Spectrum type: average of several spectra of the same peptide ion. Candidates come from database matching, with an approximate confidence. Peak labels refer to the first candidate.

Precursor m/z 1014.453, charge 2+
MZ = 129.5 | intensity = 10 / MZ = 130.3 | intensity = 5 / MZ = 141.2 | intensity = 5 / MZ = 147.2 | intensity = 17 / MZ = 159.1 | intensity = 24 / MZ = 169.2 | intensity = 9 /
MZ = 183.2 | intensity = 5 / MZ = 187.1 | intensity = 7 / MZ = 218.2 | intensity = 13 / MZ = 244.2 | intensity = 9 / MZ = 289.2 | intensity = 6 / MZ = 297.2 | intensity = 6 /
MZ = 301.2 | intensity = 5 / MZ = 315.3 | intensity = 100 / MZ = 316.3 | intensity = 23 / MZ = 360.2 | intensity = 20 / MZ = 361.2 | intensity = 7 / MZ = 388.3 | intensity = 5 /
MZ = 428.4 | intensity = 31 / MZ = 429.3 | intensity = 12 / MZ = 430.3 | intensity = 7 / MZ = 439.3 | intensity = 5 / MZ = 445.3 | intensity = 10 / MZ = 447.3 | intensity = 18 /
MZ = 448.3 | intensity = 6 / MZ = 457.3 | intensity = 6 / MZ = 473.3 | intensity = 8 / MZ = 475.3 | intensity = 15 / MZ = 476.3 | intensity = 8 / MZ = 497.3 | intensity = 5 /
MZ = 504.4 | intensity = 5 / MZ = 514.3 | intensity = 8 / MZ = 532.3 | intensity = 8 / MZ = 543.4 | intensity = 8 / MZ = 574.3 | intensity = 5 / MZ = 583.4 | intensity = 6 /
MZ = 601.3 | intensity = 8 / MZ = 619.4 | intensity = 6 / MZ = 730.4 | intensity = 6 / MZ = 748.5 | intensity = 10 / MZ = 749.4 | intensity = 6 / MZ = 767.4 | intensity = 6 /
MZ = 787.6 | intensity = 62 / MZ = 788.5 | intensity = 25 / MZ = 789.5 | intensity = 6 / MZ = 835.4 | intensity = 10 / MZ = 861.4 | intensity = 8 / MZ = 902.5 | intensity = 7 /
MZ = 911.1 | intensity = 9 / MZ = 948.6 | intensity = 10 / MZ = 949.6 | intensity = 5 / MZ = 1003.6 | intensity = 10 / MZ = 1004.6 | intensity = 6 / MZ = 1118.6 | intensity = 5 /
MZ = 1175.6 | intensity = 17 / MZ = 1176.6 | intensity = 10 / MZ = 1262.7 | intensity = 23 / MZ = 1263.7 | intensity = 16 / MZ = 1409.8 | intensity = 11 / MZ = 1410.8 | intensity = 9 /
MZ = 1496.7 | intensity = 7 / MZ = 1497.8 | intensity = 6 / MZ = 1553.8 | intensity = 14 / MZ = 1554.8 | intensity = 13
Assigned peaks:
* 218.2 = y2
* 315.3 = y3
* 428.4 = y4
* 543.4 = y5
* 787.6 = y7
* 902.5 = y8
* 1003.6 = y9
* 1118.6 = y10
* 1175.6 = y11
* 1262.7 = y12
* 1409.8 = y13
* 1496.7 = y14
* 1553.8 = y15
* 289.2 = b4
* 475.3 = b5
* 532.3 = b6
* 619.4 = b7
* 297.2 = y3-H2O
* 861.4 = y16-H2O(2+)
* 457.3 = b5-H2O
* 514.3 = b6-H2O
* 601.3 = b7-H2O
* 748.5 = b8-H2O
* 835.4 = b9-H2O
* 447.3 = a5
* 504.4 = a6
* 147.2 = y1 or a2
* 159.1 = Imm-W
* 429.3 = y4 13C
* 749.4 = b8-H2O 13C
* 788.5 = y7 13C
* 1004.6 = y9 13C
* 1176.6 = y11 13C
* 1263.7 = y12 13C
* 1410.8 = y13 13C
* 1497.8 = y14 13C
* 1554.8 = y15 13C
Peptide call: SSGGWGSFSGDTDPFDIPAK
Assignment confidence: 99%
Modified residues: none | Molecular formula: C90H126N22O32 | Intensity explained: 73% | Bond coverage: 14 of 19 | Order not shown by the fragments: S1-G4, P14-F15, A19-K20

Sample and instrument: The sample was sourced from Zea mays. Fragmentation by HCD. Low-resolution MS/MS; allow 0.5 m/z on fragment masses.